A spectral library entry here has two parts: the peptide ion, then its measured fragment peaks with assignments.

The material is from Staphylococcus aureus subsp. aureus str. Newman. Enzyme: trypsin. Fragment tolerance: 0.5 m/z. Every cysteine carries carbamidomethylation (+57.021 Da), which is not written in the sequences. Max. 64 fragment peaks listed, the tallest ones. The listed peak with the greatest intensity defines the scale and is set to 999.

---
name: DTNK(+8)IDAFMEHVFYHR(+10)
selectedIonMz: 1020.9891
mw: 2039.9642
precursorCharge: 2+
x: [485.30, 532.25, 562.43, 580.40, 632.36, 639.37, 656.30, 693.17, 694.48, 695.35, 731.39, 732.51, 734.50, 743.53, 766.59, 791.71, 792.46, 801.02, 855.94, 857.81, 868.57, 869.68, 879.42, 880.59, 913.26, 914.29, 963.39, 989.87, 994.48, 995.58, 997.57, 998.65, 1002.84, 1003.70, 1046.73, 1093.72, 1094.64, 1128.73, 1161.67, 1162.95, 1167.86, 1168.77, 1173.61, 1230.76, 1275.71, 1287.65, 1294.88, 1310.75, 1346.72, 1347.72, 1384.81, 1385.79, 1409.84, 1461.79, 1462.84, 1485.82, 1486.82, 1508.99, 1556.88, 1574.88, 1600.93, 1601.85, 1719.91, 1857.10]
height: [91, 102, 79, 187, 293, 78, 118, 276, 89, 192, 181, 133, 74, 414, 68, 79, 136, 143, 171, 173, 341, 85, 300, 94, 181, 219, 822, 144, 438, 166, 270, 197, 513, 350, 86, 316, 129, 297, 88, 78, 83, 66, 113, 101, 574, 88, 69, 134, 632, 83, 999, 639, 293, 591, 140, 194, 78, 86, 73, 273, 163, 129, 72, 133]
assignment: ["y3", null, "b5-H2O", "b5", "y4", null, null, null, null, "b6", "y5 or y11^2+", null, null, null, "b7", null, null, null, "y13^2+", null, "y6", "y6 M+1", null, null, "y14^2+", null, "y15^2+", null, null, null, "y7", "y7 M+1", null, null, null, null, null, "y8", null, null, null, null, "b10", null, "y9", null, null, "b11", "y10", "y10 M+1", null, null, "b12", "y11", "y11 M+1", null, null, null, null, "y12", null, null, "b14", null]
Probability correct: 0.99

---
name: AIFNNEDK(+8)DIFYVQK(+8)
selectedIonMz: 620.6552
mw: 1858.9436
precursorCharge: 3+
x: [394.52, 420.44, 492.52, 528.46, 545.38, 552.79, 559.48, 570.94, 602.52, 603.44, 609.00, 611.65, 692.52, 693.47, 696.74, 708.08, 712.65, 737.60, 764.88, 765.62, 781.22, 806.79, 810.91, 829.84, 830.62, 837.74, 838.68, 881.19, 947.58, 1010.74, 1013.69, 1055.54, 1056.62, 1168.75]
height: [11, 13, 13, 45, 55, 42, 93, 99, 67, 61, 80, 142, 179, 37, 23, 23, 19, 36, 82, 37, 39, 41, 36, 42, 32, 125, 999, 46, 11, 10, 21, 52, 33, 13]
assignment: [null, null, null, null, "y4", null, "y13^3+", null, null, null, null, null, "y5", "y5 M+1", null, "y11^2+", null, null, "y12^2+", null, null, null, null, null, null, null, "y13^2+", null, null, null, null, "b9", null, "b10"]
Probability correct: 0.99

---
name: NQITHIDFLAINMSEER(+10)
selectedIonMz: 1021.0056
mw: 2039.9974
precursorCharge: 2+
x: [356.11, 530.17, 576.34, 577.34, 594.44, 661.53, 679.62, 690.43, 707.48, 708.42, 744.17, 775.33, 776.35, 793.26, 805.51, 822.46, 837.36, 843.73, 888.52, 889.52, 891.70, 900.00, 955.88, 959.54, 960.55, 968.77, 969.64, 970.67, 1003.37, 1004.22, 1065.61, 1072.59, 1073.70, 1082.59, 1083.70, 1131.54, 1135.74, 1153.69, 1154.76, 1219.67, 1220.69, 1249.88, 1266.79, 1267.83, 1317.74, 1333.84, 1334.72, 1335.73, 1336.67, 1380.93, 1384.76, 1385.89, 1404.93, 1413.08, 1413.80, 1447.85, 1448.88, 1584.84, 1585.84, 1685.91, 1687.01, 1729.11, 1857.03, 1858.20]
height: [57, 56, 121, 114, 106, 118, 64, 94, 310, 113, 75, 542, 148, 322, 101, 159, 148, 257, 227, 72, 70, 102, 116, 635, 218, 140, 188, 117, 379, 426, 61, 241, 112, 241, 105, 70, 52, 277, 74, 470, 134, 52, 147, 145, 71, 56, 999, 581, 58, 63, 71, 120, 52, 255, 113, 444, 284, 342, 202, 243, 247, 62, 68, 65]
assignment: [null, null, "b5-H2O", null, "b5", "y5", "a6", "b6-NH3", "b6", "b6 M+1", null, "y6", "y6 M+1", "y13^2+", "b7-NH3", "b7", null, "y14^2+", "y7", "y7 M+1", null, "y15^2+", null, "y8", "y8 M+1", null, "b8", "b8 M+1", null, null, "b9-NH3", "y9", "y9 M+1", "b9", "b9 M+1", null, "b10-H2O", "b10", "b10 M+1", "y10", "y10 M+1", "b11-NH3", "b11", "b11 M+1", "y11-NH3", null, "y11", "y11 M+1", null, "b12", null, null, null, null, null, "y12", "y12 M+1", "y13", "y13 M+1", "y14", "y14 M+1", null, "b16", "b16 M+1"]
Probability correct: 0.99